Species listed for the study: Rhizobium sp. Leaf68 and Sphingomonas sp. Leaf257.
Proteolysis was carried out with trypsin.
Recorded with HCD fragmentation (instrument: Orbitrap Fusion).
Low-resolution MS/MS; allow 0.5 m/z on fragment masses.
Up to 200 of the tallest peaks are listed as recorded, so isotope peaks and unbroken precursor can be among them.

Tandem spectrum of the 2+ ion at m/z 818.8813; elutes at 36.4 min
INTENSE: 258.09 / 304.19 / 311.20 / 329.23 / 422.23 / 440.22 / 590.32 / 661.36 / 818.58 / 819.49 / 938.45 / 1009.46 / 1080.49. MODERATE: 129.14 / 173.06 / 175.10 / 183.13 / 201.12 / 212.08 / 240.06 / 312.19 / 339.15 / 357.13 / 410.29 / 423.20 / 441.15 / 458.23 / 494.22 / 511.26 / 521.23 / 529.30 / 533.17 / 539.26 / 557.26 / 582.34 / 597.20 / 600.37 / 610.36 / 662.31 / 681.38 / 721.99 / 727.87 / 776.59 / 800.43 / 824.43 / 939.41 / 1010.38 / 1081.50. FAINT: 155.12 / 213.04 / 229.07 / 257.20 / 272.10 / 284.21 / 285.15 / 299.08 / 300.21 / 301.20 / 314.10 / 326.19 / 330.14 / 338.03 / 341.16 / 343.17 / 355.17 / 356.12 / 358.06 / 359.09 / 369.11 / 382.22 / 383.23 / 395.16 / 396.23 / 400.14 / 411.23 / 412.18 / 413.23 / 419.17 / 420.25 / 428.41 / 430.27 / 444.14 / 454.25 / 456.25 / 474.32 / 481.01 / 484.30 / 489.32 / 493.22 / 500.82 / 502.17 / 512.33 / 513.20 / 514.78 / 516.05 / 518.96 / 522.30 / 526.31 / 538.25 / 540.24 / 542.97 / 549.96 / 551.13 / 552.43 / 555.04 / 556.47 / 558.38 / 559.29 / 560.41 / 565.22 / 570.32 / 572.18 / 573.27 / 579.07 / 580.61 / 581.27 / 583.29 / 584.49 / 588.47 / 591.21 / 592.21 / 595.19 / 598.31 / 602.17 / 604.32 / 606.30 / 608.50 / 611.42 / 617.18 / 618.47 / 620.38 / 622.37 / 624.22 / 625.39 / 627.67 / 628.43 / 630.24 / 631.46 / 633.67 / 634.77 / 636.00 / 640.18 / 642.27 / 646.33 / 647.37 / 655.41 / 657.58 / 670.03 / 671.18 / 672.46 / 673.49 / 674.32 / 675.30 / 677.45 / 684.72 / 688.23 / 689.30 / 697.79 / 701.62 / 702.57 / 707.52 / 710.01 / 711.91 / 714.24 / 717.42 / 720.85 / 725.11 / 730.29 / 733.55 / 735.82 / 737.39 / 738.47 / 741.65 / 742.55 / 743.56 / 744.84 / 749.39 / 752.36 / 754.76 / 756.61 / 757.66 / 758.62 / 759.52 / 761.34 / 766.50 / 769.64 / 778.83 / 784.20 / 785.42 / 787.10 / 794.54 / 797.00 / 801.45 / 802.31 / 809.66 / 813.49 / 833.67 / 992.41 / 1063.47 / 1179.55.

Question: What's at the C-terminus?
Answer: It is arginine (R).

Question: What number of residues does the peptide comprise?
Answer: The peptide is 16 residues long.

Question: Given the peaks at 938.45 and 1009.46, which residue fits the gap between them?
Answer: Gap of 71.01 observed, consistent with residue mass 71.04 for alanine (A).

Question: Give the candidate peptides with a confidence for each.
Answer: {"EAGVTVAANYAGNDER": 0.99}

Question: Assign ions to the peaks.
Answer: 173.06 -> a2 | 175.10 -> y1 | 183.13 -> b2-H2O | 201.12 -> b2 | 240.06 -> b3-H2O | 258.09 -> b3 | 304.19 -> y2 | 329.23 -> a4 | 339.15 -> b4-H2O | 357.13 -> b4 | 358.06 -> b4 M+1 | 419.17 -> y3 | 430.27 -> a5 | 440.22 -> b5-H2O | 441.15 -> b5-H2O M+1 | 458.23 -> b5 | 529.30 -> a6 | 533.17 -> y4 | 539.26 -> b6-H2O | 540.24 -> b6-H2O M+1 | 557.26 -> b6 | 558.38 -> b6 M+1 | 590.32 -> y5 | 591.21 -> y5 M+1 | 600.37 -> a7 | 610.36 -> b7-H2O | 611.42 -> b7-H2O M+1 | 661.36 -> y6 | 662.31 -> y6 M+1 | 813.49 -> b9 | 824.43 -> y7 | 938.45 -> y8 | 939.41 -> y8 M+1 | 992.41 -> y9-NH3 | 1009.46 -> y9 | 1010.38 -> y9 M+1 | 1063.47 -> y10-NH3 | 1080.49 -> y10 | 1081.50 -> y10 M+1 | 1179.55 -> y11

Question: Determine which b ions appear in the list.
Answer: b2, b3, b4, b5, b6 and b9.

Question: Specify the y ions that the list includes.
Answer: y1, y2, y3, y4, y5, y6, y7, y8, y9, y10 and y11.

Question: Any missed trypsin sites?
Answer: It has none.